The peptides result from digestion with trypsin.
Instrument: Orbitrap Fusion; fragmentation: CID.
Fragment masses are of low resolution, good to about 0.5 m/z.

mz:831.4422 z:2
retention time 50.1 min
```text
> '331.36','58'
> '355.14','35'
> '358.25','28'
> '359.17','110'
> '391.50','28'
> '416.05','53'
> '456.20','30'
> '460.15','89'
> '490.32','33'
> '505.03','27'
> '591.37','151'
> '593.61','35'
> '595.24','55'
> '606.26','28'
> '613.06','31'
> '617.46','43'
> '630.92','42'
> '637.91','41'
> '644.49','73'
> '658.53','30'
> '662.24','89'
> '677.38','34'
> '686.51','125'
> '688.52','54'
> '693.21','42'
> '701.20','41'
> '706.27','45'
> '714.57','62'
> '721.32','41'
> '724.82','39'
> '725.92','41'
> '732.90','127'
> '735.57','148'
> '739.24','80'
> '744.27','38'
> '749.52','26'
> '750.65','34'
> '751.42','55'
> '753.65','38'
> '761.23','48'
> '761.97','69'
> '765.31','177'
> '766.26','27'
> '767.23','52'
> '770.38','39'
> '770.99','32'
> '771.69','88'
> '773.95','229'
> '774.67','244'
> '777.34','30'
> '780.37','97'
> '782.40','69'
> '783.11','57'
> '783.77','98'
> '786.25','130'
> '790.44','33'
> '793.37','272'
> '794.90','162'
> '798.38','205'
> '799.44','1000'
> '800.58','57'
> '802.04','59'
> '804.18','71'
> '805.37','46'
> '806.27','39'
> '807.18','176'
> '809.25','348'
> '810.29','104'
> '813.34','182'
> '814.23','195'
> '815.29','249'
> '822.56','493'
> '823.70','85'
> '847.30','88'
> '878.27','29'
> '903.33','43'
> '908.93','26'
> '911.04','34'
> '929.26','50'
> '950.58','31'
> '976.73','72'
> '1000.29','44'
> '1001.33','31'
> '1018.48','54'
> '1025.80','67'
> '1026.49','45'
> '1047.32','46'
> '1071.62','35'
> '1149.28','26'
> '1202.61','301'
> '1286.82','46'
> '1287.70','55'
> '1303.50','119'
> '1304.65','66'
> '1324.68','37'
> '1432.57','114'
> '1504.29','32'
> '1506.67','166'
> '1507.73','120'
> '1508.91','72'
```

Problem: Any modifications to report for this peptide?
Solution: Yes, it has a TMT 6/10/11-plex tag on the N-terminus and a TMT 6/10/11-plex tag on K11.

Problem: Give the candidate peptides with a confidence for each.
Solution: [TMT6plex]-ETPEENAATNK[TMT6plex] - 99%

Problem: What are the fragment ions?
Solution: 490.32 y2; 591.37 y3; 662.24 y4; 847.30 y6; 1202.61 y9; 1303.50 y10; 359.17 b1; 460.15 b2; 686.51 b4; 815.29 b5; 1071.62 b8; 822.56 precursor-H2O²⁺; 1304.65 y10 M+1

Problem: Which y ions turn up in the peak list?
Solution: y2, y3, y4, y6, y9 and y10.

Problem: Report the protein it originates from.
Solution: ABC transporter F family member 1 (PAPYR_3329, A0ABQ8UQK7), residues 679 to 689.

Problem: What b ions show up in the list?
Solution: b1, b2, b4, b5 and b8.